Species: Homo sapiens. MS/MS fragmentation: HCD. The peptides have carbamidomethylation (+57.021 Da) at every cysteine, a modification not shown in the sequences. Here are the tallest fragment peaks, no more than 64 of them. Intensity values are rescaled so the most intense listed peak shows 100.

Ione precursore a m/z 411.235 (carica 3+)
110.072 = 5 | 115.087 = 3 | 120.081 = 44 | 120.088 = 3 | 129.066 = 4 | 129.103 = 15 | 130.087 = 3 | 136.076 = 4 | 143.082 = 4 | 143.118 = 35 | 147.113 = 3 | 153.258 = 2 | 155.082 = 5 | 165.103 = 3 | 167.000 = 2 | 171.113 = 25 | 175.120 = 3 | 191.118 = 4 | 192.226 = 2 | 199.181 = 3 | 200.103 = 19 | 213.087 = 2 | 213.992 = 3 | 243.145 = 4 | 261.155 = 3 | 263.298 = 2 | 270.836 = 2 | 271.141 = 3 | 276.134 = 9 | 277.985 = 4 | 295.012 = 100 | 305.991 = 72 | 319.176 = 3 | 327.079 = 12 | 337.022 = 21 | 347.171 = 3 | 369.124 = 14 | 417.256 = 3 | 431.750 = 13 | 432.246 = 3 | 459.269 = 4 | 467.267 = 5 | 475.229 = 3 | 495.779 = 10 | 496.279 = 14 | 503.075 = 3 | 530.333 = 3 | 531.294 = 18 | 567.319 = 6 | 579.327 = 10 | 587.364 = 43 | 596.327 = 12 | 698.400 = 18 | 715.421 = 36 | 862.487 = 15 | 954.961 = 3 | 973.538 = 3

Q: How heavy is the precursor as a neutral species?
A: Mass (neutral) 1230.683 Da, computed as (m/z − 1.00728) × 3.

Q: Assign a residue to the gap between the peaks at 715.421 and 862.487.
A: For a gap of 147.066, the match is phenylalanine (F), with residue mass 147.068.

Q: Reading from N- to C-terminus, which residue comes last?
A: L/I (leucine or isoleucine).

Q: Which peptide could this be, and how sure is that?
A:
1. VAAGAFQGLRQ[+0.9840]L | 0.90

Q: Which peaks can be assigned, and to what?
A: Imm-F at 120.081 | a(2) at 143.118 | b(2) at 171.113 | int(AAGA) at 271.141 | y(3) at 417.256 | y(7)^2+ at 431.750 | y(8)^2+ at 467.267 | y(9)^2+ at 495.779 | y(4) at 530.333 | y(10)^2+ at 531.294 | y(5) at 587.364 | y(6)-17 at 698.400 | y(6) at 715.421 | y(7) at 862.487 | y(9)-17 at 973.538

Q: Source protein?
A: Leucine-rich alpha-2-glycoprotein (LRG1, P02750), residues 251 to 262.

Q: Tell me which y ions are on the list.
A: y3, y4, y5, y6, y7, y8, y9 and y10.

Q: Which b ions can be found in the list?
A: b2.

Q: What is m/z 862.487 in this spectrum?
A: The ion observed at m/z 862.487 is y(7). It represents the last 7 residues (FQGLRQL), charge 1+.